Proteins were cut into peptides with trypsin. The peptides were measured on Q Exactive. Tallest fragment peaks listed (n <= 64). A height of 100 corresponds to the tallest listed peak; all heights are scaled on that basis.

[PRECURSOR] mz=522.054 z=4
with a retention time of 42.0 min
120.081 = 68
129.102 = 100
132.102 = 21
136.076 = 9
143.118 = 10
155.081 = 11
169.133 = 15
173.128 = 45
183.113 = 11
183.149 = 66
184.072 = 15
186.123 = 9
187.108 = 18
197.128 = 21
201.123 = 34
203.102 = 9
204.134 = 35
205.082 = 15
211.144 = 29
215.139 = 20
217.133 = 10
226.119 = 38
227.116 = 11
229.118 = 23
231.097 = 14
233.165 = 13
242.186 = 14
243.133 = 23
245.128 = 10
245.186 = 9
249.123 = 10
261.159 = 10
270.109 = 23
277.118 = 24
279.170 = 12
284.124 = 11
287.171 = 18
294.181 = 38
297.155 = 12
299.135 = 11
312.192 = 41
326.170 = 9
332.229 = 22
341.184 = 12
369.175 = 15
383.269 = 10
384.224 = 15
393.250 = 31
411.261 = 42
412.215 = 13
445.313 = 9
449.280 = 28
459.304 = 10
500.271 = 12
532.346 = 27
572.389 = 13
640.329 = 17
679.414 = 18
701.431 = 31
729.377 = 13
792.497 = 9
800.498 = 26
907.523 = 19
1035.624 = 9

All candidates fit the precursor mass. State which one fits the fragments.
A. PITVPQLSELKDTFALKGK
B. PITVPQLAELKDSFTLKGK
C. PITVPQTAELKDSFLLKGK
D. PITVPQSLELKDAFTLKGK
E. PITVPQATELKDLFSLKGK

PITVPQATELKDLFSLKGK, labeled E.

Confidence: 99%
Matched peaks:
* 129.102 = y(1)-H2O
* 120.081 = imm F
* 183.149 = a(2)
* 411.261 = b(4)
* 312.192 = b(3)
* 294.181 = b(3)-H2O
* 204.134 = y(2)
* 393.250 = b(4)-H2O
* 211.144 = b(2)
* 532.346 = y(5)
* 332.229 = y(3)
* 907.523 = y(8)
* 679.414 = y(6)
* 187.108 = y(2)-NH3
* 640.329 = int. PQATEL
* 297.155 = int. PQA
* 792.497 = y(7)
* 1035.624 = y(9)
* 445.313 = y(4)
* 186.123 = y(2)-H2O